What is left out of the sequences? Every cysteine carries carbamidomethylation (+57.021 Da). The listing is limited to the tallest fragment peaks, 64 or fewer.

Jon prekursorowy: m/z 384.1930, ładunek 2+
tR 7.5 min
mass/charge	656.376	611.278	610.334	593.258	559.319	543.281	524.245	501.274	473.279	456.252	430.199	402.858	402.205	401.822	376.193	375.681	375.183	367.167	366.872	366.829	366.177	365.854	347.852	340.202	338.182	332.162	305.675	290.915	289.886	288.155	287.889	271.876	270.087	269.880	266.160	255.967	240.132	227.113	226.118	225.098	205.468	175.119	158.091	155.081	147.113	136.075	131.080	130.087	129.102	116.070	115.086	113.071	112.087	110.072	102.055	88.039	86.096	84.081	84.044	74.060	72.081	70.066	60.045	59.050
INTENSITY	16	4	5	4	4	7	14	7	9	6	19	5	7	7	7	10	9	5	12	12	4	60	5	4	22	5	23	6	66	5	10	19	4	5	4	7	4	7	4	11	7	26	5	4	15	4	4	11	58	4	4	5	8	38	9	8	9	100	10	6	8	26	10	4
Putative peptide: SHSPSPR
Chance of being right: 0.75
Peak assignments:
175.119	y1 +R
456.252	y4 +PSP
543.281	y5 +S
225.098	b2 +SH
593.258	b6
158.091	y1-NH3
332.162	y6-NH3^2
60.045	a1
375.183	prec-H2O^2
375.681	prec-NH3^2
70.066	Imm-P
110.072	Imm-H
112.087	Imm-R-NH3

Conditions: The analysed material came from Homo sapiens. Whole cell lysates pulled down with anti-Flag affinity gel; eluates run on SDS-PAGE, Coomassie-stained, all bands excised and in-gel digested; LC-MS/MS on Q Exactive HF; proteins searched against human UniProt at 1% FDR. Proteolytic enzyme: trypsin. Acquisition details: instrument Q Exactive HF, fragmentation HCD.